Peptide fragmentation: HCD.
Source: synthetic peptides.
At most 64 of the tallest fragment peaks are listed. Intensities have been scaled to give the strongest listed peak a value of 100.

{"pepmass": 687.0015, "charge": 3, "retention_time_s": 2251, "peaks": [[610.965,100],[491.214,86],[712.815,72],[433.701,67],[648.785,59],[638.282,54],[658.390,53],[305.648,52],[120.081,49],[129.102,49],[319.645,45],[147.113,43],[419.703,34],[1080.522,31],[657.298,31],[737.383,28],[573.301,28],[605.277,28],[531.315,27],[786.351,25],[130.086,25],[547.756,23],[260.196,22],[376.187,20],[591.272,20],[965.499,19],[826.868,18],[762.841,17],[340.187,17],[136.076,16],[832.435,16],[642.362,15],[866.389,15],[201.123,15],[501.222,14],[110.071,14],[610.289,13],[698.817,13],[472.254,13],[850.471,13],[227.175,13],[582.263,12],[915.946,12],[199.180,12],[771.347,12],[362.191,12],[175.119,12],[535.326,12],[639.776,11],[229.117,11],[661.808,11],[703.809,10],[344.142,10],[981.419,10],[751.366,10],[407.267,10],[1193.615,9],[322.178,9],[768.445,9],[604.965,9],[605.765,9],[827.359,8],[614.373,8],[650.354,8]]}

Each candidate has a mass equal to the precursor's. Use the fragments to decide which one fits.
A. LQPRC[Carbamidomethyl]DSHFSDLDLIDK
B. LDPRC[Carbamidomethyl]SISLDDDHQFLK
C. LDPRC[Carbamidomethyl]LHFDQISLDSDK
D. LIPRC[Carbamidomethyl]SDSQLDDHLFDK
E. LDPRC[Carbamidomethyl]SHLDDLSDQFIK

The answer is E. b and y ions with a match: 2 for A, 8 for B, 3 for C, 2 for D and 19 for E.

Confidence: confident
Fragment ions: y(1) (147.113) | y(2) (260.196) | y(3) (407.267) | y(4) (535.326) | y(5) (650.354) | y(6) (737.383) | y(7) (850.471) | y(8) (965.499) | y(9) (1080.522) | y(10) (1193.615) | y(15)^2 (915.946) | y(15)^3 (610.965) | b(2) (229.117) | b(7) (866.389) | b(7)^2 (433.701) | b(9)^2 (547.756) | b(10)^2 (605.277) | b(11)^2 (661.808) | b(13)^2 (762.841) | b(14)^2 (826.868) | y(1)-18 (129.102) | y(1)-17 (130.086) | a(2) (201.123) | int PRC[Carbamidomethyl]S (501.222) | int PRC[Carbamidomethyl]SH (638.282) | int PRC[Carbamidomethyl]SHL (751.366) | Imm-H (110.071) | Imm-F (120.081)